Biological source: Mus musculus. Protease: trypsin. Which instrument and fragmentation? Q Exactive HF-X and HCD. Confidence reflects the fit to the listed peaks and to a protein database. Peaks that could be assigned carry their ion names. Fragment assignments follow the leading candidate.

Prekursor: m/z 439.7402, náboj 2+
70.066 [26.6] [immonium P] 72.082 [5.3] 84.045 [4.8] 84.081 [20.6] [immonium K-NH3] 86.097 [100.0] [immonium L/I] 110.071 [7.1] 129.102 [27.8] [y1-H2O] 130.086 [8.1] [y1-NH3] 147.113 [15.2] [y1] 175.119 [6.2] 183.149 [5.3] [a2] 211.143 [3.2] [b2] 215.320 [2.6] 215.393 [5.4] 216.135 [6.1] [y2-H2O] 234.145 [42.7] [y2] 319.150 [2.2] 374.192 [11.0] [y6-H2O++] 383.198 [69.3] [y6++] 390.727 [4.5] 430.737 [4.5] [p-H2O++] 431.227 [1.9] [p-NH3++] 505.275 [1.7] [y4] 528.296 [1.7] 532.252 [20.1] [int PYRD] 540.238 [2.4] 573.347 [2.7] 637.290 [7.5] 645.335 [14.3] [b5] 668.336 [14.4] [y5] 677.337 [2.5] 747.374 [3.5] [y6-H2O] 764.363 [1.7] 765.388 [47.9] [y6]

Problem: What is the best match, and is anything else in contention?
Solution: IPYRDSK 0.99